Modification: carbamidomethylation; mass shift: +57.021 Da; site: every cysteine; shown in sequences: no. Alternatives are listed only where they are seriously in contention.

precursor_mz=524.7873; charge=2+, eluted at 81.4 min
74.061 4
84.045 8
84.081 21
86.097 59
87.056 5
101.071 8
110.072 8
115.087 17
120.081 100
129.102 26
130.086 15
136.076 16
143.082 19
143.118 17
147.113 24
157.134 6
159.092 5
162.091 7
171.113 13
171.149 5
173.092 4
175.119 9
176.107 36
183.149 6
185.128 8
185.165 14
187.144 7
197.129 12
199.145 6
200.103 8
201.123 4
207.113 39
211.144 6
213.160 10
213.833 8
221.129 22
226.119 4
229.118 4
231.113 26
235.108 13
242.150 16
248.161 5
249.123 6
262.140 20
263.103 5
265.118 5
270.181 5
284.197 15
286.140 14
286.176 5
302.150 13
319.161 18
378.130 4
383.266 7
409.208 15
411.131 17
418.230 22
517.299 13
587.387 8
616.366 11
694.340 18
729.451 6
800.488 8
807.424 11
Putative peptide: AAVLGLDFDK - confident, 99%
Modifications: none; Chemical formula: C48H77N11O15; Calculated monoisotopic mass: 1047.5601 Da; Precursor mass error: -0.0 ppm; Backbone bonds with an ion: 7 of 9; Precursor neutral mass: 1047.560 Da; Specificity: one end was not made by the enzyme
Assignments: 147.113: y_1, 262.140: y_2, 409.208: y_3, 319.161: y_5²⁺, 694.340: y_6, 807.424: y_7, 143.082: b_2, 242.150: b_3, 129.102: y_1-H2O, 130.086: y_1-NH3, 115.087: a_2, 270.181: internal VLG, 284.197: internal AVL, 286.140: internal GLD, 378.130: internal DFD, 383.266: internal VLGL, 84.081: Imm-K-NH3, 86.097: Imm-L/I, 120.081: Imm-F

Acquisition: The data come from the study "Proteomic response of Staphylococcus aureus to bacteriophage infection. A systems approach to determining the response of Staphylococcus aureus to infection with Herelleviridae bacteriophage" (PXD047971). The biological source of the sample is Staphylococcus aureus. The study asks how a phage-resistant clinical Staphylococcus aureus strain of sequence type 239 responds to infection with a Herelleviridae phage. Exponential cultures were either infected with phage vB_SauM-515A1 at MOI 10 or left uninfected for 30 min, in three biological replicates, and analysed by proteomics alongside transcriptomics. Conditions of this sample: strain: SA191REV (sequence type 239); material: cells; medium: LB. Proteins were proteolysed with trypsin. Acquisition instrument: Q Exactive HF.